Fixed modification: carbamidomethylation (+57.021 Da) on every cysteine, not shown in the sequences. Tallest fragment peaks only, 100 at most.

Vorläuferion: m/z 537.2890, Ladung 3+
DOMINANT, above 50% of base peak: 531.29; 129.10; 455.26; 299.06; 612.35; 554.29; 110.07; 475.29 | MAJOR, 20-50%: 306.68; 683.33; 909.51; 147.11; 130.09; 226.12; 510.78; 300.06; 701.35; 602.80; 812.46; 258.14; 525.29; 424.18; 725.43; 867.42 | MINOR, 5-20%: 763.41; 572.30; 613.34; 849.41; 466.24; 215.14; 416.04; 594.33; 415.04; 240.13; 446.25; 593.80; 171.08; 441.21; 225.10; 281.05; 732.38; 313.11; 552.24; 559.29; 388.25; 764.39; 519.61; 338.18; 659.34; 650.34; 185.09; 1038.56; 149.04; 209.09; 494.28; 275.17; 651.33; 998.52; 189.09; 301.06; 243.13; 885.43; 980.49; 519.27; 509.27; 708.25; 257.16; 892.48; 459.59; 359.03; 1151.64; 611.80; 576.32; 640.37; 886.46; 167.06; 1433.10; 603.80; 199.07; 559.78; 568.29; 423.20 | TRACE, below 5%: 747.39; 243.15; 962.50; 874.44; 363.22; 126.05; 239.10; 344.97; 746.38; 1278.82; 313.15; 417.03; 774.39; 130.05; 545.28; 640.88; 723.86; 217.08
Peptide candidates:
#1 ESNKIEPSLHSLQK (0.99)
Modifications: none; Molecular formula: C69H116N20O24; Mass error: -1.2 ppm; Bond coverage: 13 of 13; From protein: Protein-lysine methyltransferase METTL21C (METTL21C, Q5VZV1); Protein positions: 44-57; Residues whose order the peaks leave open: none
Ions assigned: imm. H (110.07); y1-H2O (129.10); y1-NH3 (130.09); y1 (147.11); internal PS (185.09); a2 (189.09); b2-H2O (199.07); internal IE-CO (215.14); b2 (217.08); internal HS (225.10); internal IE (243.13); internal NK (243.15); y2-H2O (257.16); y2-NH3 (258.14); y2 (275.17); y5²⁺ (306.68); b3-H2O (313.11); internal SLH (338.18); y6²⁺ (363.22); y3 (388.25); b4-H2O (441.21); y8-H2O²⁺ (446.25); y8²⁺ (455.26); internal HSLQ (466.24); y4 (475.29); y13³⁺ (494.28); y9-H2O²⁺ (510.78); p-H2O³⁺ (531.29); b5-H2O (554.29); b10-H2O²⁺ (559.29); b10-NH3²⁺ (559.78); b10²⁺ (568.29); b5 (572.30); y10²⁺ (576.32); y5-H2O (594.33); b11-H2O²⁺ (602.80); b11²⁺ (611.80); y5 (612.35); y11²⁺ (640.37); b12-H2O²⁺ (659.34); b6-H2O (683.33); b6 (701.35); b13-NH3²⁺ (723.86); y6 (725.43); b13²⁺ (732.38); y7 (812.46); b8-H2O (867.42); b8 (885.43); y8 (909.51); b9 (998.52); y9 (1038.56); y10 (1151.64)

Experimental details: Biological source: Homo sapiens. Fragmentation was carried out by HCD.